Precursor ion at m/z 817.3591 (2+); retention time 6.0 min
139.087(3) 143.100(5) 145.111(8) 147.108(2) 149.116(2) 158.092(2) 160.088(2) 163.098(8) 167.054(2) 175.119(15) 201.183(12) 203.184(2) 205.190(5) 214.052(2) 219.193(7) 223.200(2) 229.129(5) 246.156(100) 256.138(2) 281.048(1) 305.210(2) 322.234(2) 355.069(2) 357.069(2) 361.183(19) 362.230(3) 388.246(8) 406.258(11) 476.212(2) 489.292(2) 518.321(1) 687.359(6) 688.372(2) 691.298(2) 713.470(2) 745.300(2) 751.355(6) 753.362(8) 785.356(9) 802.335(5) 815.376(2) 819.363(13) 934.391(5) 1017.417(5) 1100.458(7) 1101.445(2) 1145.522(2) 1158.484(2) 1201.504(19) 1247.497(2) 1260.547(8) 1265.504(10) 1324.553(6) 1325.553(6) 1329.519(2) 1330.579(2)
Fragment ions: {"158.092": "y1-NH3", "175.119": "y1", "229.129": "y2-NH3", "246.156": "y2", "361.183": "y3", "406.258": "b1", "476.212": "y4", "691.298": "y6", "785.356": "parent-CH4SO++", "802.335": "y7-NH3", "819.363": "y7", "934.391": "y8", "1158.484": "b7"}
Match: (itraq8)-TM(ox)M(ox)DQNTDDAR
Confidence: 99%
Error: +0.6 ppm; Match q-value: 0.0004; Protein's organism: Acanthochromis polyacanthus; Precursor neutral mass: 1632.704 Da

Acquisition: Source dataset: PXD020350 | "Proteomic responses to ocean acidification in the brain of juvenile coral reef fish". Sample origin: Acanthochromis polyacanthus. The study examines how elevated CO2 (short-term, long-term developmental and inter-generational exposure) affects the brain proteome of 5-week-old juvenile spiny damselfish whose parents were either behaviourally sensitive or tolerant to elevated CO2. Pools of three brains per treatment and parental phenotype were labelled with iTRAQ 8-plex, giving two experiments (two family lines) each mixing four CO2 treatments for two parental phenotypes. Sample conditions: material: whole brain; time: juvenile, 5 weeks old; extract: protein, tryptic peptides, SCX fractionated; mixed channels: control and elevated CO2 (short-term, long-term, inter-generational) for sensitive and tolerant parental phenotypes. The sample was digested using trypsin. MS instrument: Q Exactive HF.